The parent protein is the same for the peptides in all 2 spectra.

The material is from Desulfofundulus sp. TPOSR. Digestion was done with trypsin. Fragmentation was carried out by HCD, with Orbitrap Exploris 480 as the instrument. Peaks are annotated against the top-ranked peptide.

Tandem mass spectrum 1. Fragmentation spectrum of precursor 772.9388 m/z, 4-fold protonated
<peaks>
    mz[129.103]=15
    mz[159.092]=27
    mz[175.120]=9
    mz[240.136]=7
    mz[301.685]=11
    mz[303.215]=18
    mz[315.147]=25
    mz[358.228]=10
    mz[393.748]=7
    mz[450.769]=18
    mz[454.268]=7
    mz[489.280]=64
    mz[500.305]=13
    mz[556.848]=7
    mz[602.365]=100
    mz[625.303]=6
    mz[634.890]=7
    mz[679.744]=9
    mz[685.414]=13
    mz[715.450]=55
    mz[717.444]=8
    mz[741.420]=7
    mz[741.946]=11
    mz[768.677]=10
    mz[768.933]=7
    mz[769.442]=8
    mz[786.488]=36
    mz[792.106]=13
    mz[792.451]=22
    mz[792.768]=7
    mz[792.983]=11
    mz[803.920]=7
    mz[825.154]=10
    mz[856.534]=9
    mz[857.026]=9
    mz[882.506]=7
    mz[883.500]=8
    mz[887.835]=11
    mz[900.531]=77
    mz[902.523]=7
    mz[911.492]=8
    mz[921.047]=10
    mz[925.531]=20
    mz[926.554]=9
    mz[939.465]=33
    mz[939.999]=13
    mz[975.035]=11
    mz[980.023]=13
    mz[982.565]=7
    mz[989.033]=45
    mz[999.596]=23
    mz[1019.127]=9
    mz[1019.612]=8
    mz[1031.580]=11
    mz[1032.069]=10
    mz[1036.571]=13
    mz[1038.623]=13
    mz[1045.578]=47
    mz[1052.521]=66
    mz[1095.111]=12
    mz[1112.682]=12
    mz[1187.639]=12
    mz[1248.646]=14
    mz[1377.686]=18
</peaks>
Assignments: 159.092 -> Imm-W; 175.120 -> y1; 301.685 -> y5^2; 303.215 -> y2; 315.147 -> b3; 358.228 -> y6^2; 393.748 -> y7^2; 450.769 -> y8^2; 454.268 -> int(PVEK); 489.280 -> y4; 500.305 -> y9^2; 556.848 -> y10^2; 602.365 -> y5; 634.890 -> y12^2; 679.744 -> y19^3; 685.414 -> y13^2; 715.450 -> y6; 717.444 -> y20^3; 741.946 -> y14^2; 768.677 -> prec-NH3^4; 768.933 -> prec-NH3^4 iso1; 786.488 -> y7; 792.106 -> b23^3; 803.920 -> b15^2; 825.154 -> y23^3; 856.534 -> y16^2; 882.506 -> y8-H2O; 883.500 -> y8-NH3; 887.835 -> y25^3; 900.531 -> y8; 921.047 -> y17^2; 925.531 -> y26^3; 980.023 -> b19-H2O^2; 982.565 -> y9-NH3; 989.033 -> b19^2; 999.596 -> y9; 1019.127 -> y19^2; 1036.571 -> b20-H2O^2; 1045.578 -> b20^2; 1052.521 -> b10; 1095.111 -> b21^2; 1112.682 -> y10; 1187.639 -> b23^2; 1248.646 -> b12; 1377.686 -> b13
Proposed sequence: GAWLSTHGELPVEKTLTGVLVNAIIGEKR
Confidence in the match: almost certain

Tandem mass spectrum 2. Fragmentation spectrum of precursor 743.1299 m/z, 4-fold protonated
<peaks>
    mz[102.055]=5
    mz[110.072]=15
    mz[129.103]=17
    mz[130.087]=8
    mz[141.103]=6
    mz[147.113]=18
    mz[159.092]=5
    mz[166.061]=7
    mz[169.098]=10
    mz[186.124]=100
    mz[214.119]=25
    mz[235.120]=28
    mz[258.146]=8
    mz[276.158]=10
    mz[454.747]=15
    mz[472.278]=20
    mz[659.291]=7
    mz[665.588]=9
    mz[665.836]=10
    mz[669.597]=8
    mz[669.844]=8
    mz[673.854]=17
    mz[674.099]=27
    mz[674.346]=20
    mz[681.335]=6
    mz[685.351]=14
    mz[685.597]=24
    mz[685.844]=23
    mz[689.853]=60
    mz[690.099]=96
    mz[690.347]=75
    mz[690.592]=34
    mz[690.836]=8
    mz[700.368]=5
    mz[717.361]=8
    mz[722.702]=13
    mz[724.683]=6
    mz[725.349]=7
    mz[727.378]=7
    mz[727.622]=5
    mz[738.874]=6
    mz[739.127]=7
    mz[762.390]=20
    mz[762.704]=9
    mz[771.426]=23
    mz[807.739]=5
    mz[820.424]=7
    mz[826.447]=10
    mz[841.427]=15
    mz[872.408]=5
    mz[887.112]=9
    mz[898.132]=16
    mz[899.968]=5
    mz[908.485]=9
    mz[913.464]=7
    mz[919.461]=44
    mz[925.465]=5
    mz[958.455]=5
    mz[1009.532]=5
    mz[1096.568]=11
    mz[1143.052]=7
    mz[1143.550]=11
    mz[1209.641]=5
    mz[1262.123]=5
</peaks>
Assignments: 102.055 -> Imm-E; 110.072 -> Imm-H; 129.103 -> y1-H2O; 130.087 -> y1-NH3; 147.113 -> y1; 159.092 -> Imm-W; 186.124 -> a2; 214.119 -> b2; 235.120 -> int(PH); 258.146 -> y2-H2O; 276.158 -> y2; 454.747 -> y8^2; 472.278 -> y4; 659.291 -> int(PHTGHE); 665.588 -> y23^4; 665.836 -> y23^4 iso1; 689.853 -> y12-NH3^2; 725.349 -> b7-H2O; 738.874 -> prec-NH3^4; 739.127 -> prec-NH3^4 iso1; 762.390 -> y14^2; 771.426 -> y7; 807.739 -> y21^3; 826.447 -> y15^2; 841.427 -> y22^3; 872.408 -> b8; 887.112 -> y23^3; 899.968 -> y16^2; 908.485 -> y8; 919.461 -> y24^3; 1009.532 -> y9; 1096.568 -> y10; 1209.641 -> y11
Proposed sequence: NVPHTGHEWLM[Oxidation]KGAWLSTHGELPVEK
Confidence in the match: almost certain

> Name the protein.
sulfate adenylyltransferase (SAMN02745219_03055, A0A1M6L4S9, Desulfofundulus thermosubterraneus).

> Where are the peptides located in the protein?
NVPHTGHEWLMKGAWLSTHGELPVEK (196-221), GAWLSTHGELPVEKTLTGVLVNAIIGEKR (208-236).

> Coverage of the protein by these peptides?
The sequence coverage is 41 of 420 residues, equal to 10%.